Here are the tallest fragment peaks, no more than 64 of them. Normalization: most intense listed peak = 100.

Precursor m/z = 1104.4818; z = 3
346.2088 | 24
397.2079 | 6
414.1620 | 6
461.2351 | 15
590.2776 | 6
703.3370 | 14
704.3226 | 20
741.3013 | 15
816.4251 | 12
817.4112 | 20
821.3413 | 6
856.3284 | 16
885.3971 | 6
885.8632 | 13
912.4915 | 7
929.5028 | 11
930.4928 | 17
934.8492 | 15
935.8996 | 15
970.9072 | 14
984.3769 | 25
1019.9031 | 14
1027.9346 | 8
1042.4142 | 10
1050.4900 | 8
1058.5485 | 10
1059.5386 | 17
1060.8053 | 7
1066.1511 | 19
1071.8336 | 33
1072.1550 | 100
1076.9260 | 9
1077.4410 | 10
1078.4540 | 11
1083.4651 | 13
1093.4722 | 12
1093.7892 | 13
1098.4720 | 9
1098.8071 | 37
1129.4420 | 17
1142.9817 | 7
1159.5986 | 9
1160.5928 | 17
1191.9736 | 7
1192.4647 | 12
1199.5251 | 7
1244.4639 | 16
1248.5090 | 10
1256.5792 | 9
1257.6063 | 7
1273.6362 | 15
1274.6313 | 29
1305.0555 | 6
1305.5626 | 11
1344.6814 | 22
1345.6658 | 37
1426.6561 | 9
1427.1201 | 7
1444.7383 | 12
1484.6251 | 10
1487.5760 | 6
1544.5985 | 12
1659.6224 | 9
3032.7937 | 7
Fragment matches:
- 346.2088: y4
- 703.3370: y7
- 816.4251: y8
- 929.5028: y9
- 1058.5485: y10
- 1159.5986: y11
- 1273.6362: y12
- 1344.6814: y13
- 934.8492: b15++
- 984.3769: b16++
- 1019.9031: b17++
- 1076.9260: b18++
- 1191.9736: b20++
- 1248.5090: b21++
- 1305.0555: b22++
- 414.1620: b4-H3PO4
- 821.3413: b14-H3PO4++
- 885.8632: b15-H3PO4++
- 970.9072: b17-H3PO4++
- 1027.9346: b18-H3PO4++
- 1078.4540: b19-H3PO4++
- 1142.9817: b20-H3PO4++
- 1199.5251: b21-H3PO4++
- 1071.8336: precursor-H3PO4+++
- 1098.4720: precursor-H2O+++
- 1098.8071: precursor-NH3+++
- 1305.5626: b22++ M+1
Possible identities:
1. TNES[Phospho]GEEM[Oxidation]LKEHEEEVANTELLNENGAAK (very likely, 85%)
2. T[Phospho]NESGEEM[Oxidation]LKEHEEEVANTELLNENGAAK (long shot, 5%)
Formula: C131H212N37O59PS; Error: +1.5 ppm; Cleavages seen: 9 of 28; Precursor neutral mass: 3310.424 Da

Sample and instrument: organism=Arabidopsis thaliana. The sample: strain: Col-0; genotype: wild type; material: root; treatment: abscisic acid (ABA); dose: 50 µM; time: 0 min; extract: phosphopeptide enrichment (HAMMOC). Protein digestion was performed with trypsin. The spectra come from Q Exactive, and fragmentation was by HCD.